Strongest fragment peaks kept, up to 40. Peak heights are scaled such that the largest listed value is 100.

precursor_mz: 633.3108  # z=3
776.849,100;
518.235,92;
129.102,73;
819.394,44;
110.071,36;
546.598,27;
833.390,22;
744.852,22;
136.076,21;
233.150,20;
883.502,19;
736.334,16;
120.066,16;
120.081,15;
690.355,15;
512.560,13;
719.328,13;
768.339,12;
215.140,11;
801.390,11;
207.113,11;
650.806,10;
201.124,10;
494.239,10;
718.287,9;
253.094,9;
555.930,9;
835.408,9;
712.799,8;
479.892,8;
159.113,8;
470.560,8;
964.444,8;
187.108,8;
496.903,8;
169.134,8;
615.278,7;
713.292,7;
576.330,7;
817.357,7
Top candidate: KSMEM(ox)LVEHQAHDILT
Confidence: low
Close rivals: KSM(ox)EMLVEHQAHDILT [low]
Source protein: 26S proteasome non-ATPase regulatory subunit 13 (PSMD13, Q9UNM6)
Protein positions: 361-376
Measured neutral mass: 1896.911 Da
Fragment ions (best match): immonium H at 110.07, y1 at 120.07, y2-H2O at 215.14, y2 at 233.15, internal VEHQ at 494.24, b10++ at 615.28, b11++ at 650.81, b12++ at 719.33, b6 at 736.33, b13-NH3++ at 768.34, b13++ at 776.85, b14++ at 833.39, b7 at 835.41, b8 at 964.44

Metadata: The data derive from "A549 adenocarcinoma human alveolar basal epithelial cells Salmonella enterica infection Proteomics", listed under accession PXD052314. Species listed for the study: Escherichia coli and Homo sapiens. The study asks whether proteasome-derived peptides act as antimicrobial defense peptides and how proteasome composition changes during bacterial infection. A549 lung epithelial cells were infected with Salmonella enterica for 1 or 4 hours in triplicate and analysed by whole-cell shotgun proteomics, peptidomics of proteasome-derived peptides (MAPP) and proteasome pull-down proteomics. Experimental condition: strain: A549; material: cells. No protease step here; the peptides were measured undigested. For these measurements the instrument was Orbitrap Exploris 480 and fragmentation was done by HCD.